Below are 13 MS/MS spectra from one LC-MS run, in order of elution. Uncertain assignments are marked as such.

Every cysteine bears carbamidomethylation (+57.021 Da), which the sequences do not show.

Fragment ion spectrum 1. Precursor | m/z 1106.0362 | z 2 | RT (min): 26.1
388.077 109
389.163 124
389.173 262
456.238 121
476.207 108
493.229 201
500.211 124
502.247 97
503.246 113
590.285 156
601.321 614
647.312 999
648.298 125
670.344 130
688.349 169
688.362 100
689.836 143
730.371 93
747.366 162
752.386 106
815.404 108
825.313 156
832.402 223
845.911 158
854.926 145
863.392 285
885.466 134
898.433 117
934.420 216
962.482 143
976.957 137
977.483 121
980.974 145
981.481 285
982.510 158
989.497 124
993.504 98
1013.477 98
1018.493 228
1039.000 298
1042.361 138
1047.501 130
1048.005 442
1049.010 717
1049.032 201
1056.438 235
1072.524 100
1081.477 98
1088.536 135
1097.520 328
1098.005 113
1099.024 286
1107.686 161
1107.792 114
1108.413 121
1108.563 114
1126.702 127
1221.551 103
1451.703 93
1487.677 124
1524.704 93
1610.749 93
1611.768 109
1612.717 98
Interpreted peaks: none made
Proposed sequence: unidentified

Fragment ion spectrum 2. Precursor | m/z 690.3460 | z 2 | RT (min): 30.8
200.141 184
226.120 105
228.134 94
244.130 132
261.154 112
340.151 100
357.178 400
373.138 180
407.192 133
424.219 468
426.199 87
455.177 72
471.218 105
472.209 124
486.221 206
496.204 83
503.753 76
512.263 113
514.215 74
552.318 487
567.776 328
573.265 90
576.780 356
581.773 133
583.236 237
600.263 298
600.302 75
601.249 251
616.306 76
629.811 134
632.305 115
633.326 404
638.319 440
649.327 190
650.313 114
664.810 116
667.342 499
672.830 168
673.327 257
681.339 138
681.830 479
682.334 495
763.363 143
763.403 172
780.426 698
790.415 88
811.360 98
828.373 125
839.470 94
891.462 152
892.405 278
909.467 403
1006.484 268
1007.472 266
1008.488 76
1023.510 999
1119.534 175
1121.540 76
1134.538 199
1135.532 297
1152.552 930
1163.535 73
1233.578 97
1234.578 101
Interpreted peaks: none made
Proposed sequence: none found

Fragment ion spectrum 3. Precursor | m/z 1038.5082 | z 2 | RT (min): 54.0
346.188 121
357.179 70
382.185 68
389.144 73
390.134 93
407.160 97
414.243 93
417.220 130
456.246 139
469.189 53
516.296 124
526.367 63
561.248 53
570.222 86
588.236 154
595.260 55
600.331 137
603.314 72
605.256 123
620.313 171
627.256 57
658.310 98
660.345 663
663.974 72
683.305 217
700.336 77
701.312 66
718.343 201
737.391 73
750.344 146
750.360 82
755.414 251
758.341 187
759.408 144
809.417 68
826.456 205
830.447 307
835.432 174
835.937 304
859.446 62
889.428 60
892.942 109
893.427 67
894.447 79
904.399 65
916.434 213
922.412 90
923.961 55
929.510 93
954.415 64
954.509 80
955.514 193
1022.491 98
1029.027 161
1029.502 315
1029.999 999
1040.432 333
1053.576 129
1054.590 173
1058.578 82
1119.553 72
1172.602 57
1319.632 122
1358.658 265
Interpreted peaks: none made
Proposed sequence: none found
Seems to contain ions of: VQEVYMGNVVQAGVGQAPAR, charge 2, m/z 1037.03; its peaks: 357.179 -> b(3), 414.243 -> y(4), 456.246 -> b(4), 750.344 -> b(6), 755.414 -> y(8), 826.456 -> y(9), 954.509 -> y(10), 1053.576 -> y(11), 1119.553 -> b(10)

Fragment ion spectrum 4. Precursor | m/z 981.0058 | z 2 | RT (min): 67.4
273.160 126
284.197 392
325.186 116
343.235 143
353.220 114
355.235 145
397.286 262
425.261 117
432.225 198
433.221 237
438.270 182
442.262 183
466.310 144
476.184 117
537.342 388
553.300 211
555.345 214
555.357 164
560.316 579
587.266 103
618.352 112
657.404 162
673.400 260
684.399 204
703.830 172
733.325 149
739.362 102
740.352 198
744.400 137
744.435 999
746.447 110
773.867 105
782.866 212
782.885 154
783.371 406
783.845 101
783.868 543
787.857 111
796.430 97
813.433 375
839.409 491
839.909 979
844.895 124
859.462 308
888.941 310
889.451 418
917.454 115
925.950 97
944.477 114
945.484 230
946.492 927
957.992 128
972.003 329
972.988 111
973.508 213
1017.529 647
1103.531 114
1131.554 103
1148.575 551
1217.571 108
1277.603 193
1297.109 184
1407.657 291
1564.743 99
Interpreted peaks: none made
Proposed sequence: no peptide assigned

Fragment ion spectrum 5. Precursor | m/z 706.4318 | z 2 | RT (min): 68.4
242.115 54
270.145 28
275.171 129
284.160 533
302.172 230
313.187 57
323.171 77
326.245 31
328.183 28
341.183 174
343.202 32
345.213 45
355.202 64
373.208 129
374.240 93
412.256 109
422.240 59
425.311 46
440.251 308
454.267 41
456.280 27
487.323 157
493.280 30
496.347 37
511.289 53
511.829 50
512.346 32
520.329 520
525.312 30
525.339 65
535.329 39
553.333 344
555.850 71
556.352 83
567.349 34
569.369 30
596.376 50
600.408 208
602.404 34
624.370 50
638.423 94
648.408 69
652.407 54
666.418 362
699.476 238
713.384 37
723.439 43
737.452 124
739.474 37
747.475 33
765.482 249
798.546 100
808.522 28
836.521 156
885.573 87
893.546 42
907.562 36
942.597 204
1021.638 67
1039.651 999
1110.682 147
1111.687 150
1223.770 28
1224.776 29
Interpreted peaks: 275.171 -> y(3), 374.240 -> y(4), 487.323 -> y(5), 600.408 -> y(6), 699.476 -> y(7), 798.546 -> y(8), 1223.770 -> y(13), 713.384 -> b(8), 270.145 -> b(3)-H2O, 341.183 -> b(4)-H2O, 1224.776 -> y(13) isotope
Proposed sequence: STVAPGTVVILVAGK - 95%
Monoisotopic mass: 1410.8446 Da
Precursor mass error: +3.1 ppm

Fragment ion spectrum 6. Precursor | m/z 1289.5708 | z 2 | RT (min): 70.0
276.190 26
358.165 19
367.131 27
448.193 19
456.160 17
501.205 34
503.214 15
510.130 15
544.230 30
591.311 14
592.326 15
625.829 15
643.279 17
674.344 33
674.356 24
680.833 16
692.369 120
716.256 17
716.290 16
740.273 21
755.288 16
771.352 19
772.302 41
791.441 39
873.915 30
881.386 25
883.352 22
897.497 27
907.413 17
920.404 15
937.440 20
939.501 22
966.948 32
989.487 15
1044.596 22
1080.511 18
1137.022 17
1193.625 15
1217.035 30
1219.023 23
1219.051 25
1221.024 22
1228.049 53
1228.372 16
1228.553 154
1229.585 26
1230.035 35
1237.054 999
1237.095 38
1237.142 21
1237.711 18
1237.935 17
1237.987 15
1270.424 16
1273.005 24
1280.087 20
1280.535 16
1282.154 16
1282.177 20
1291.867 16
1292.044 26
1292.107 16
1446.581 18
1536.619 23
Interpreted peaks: none made
Proposed sequence: no confident match

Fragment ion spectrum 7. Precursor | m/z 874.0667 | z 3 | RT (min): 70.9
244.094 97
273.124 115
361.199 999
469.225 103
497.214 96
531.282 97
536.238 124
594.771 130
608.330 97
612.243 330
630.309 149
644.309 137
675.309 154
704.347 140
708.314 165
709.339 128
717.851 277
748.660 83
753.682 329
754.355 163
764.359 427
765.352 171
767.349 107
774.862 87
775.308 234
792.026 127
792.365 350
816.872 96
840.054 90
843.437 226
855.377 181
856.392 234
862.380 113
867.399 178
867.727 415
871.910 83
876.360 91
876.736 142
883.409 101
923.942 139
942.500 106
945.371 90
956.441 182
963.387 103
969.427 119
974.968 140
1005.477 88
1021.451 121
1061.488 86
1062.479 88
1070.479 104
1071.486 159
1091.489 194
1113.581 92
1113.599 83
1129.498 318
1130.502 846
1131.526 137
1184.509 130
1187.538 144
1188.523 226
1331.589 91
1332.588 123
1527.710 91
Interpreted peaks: 361.199 -> y(2), 765.352 -> y(12)++, 1062.479 -> y(17)++, 1188.523 -> y(19)++, 497.214 -> b(4), 612.243 -> b(5), 775.308 -> b(6), 876.360 -> b(7), 963.387 -> b(8), 1091.489 -> b(9), 1130.502 -> b(19)++, 945.371 -> b(8)-H2O, 469.225 -> a(4)
Proposed sequence: MLDHDYTSKEVFNTNFMADWR - 75%

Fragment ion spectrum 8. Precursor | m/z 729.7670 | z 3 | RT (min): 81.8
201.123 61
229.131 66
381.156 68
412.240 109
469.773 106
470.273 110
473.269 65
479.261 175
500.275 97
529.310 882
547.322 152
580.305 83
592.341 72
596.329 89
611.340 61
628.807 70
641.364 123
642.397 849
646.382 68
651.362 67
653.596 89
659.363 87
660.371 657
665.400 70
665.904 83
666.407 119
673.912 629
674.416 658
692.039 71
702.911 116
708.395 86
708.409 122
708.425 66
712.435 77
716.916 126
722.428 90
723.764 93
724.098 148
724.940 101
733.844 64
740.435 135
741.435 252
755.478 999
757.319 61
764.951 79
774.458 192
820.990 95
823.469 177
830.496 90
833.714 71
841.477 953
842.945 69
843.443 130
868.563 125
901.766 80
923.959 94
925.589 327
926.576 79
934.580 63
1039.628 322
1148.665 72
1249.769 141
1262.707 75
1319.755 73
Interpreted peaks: none made
Proposed sequence: none found

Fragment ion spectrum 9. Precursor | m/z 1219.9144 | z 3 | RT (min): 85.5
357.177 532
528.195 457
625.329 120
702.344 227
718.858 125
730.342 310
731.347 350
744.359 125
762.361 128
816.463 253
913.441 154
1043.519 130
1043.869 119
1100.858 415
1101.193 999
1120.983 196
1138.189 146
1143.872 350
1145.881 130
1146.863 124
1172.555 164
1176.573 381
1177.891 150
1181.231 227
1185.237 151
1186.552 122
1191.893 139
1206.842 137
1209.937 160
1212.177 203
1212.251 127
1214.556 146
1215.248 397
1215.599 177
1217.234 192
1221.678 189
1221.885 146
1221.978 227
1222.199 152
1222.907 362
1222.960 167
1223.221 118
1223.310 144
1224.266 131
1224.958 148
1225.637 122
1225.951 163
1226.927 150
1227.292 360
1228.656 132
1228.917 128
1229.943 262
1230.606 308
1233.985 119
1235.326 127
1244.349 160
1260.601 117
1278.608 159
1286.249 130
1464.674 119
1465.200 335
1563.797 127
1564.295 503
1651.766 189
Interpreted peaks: none made
Proposed sequence: no confident match

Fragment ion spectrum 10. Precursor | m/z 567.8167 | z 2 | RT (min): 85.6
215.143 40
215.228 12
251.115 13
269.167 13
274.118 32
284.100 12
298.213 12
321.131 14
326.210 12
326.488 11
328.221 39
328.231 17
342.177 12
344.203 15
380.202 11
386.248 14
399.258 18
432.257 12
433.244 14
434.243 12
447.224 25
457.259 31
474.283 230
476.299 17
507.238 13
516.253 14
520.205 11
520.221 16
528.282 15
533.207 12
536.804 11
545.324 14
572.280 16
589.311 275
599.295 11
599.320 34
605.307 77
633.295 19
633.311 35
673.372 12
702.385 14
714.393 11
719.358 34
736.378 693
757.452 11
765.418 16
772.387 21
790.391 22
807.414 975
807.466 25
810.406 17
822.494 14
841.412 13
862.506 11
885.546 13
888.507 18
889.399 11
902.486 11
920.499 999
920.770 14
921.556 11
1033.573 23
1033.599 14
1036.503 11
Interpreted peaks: 474.283 -> y(3), 589.311 -> y(4), 736.378 -> y(5), 807.414 -> y(6), 920.499 -> y(7), 1033.573 -> y(8), 328.221 -> b(3), 399.258 -> b(4), 457.259 -> y(3)-NH3, 572.280 -> y(4)-NH3, 719.358 -> y(5)-NH3, 790.391 -> y(6)-NH3, 902.486 -> y(7)-H2O, 298.213 -> LLA internal, 447.224 -> LAFD internal, 520.221 -> AFDW internal
Proposed sequence: TLLAFDWIR - 95%
Monoisotopic mass: 1133.6233 Da
Precursor mass error: -3.9 ppm

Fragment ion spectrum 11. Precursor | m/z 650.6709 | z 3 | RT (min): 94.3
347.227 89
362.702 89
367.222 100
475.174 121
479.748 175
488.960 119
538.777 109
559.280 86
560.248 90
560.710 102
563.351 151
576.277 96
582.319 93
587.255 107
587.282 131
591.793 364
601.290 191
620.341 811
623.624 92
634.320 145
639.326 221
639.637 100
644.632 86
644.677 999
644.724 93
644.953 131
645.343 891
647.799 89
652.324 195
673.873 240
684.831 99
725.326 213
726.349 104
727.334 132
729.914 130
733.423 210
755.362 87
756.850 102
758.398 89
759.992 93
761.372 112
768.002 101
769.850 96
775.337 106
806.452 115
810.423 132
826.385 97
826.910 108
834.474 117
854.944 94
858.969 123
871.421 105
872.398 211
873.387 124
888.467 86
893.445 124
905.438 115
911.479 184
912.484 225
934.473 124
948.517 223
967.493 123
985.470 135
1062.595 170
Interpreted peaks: 620.341 -> y(5), 733.423 -> y(6), 834.474 -> y(7), 948.517 -> y(8), 591.793 -> y(10)++, 684.831 -> y(11)++, 911.479 -> y(15)++, 582.319 -> b(5), 893.445 -> b(15)-H2O++
Proposed sequence: QKVPEWM[+15.9949]SNTISRETK - 75%

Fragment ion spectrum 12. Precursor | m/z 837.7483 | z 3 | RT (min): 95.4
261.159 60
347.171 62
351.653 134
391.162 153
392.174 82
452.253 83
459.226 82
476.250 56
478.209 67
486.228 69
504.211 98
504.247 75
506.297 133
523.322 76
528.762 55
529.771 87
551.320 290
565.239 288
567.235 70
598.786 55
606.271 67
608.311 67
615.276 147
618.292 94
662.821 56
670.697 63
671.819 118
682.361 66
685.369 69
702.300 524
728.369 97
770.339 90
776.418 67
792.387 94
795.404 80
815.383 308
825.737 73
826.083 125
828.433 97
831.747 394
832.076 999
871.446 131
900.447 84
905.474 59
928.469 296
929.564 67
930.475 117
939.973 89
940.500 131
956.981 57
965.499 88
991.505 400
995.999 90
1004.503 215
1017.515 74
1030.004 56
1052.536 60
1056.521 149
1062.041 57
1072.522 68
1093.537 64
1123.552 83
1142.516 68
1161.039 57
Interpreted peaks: none made
Proposed sequence: no reliable match

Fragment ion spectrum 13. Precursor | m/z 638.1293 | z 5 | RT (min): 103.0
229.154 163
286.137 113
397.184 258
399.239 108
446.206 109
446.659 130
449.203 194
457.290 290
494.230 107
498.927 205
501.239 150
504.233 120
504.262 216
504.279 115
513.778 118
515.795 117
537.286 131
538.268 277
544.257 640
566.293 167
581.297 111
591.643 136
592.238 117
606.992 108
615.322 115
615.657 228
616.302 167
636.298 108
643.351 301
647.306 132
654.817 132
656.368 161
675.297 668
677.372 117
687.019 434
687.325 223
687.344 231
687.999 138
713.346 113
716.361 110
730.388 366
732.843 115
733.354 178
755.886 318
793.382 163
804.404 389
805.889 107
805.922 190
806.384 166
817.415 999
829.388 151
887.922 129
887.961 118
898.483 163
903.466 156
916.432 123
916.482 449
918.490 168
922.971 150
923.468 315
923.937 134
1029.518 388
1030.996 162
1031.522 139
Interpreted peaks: none made
Proposed sequence: unassigned
Seems to contain ions of: REIEKQEFALHEVYAVDVLVSSGEGKPR, charge 5, m/z 637.94; its peaks: 457.290 -> y(4), 643.351 -> y(6), 656.368 -> b(5), 730.388 -> y(7), 817.415 -> y(8), 916.482 -> y(9)

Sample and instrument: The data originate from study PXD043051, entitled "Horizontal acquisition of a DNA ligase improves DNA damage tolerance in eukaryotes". Origin (species): Adineta vaga. Recorded for this sample: material: whole animal soluble protein extract. Peptides were produced with trypsin as the protease. The instrument was timsTOF Pro.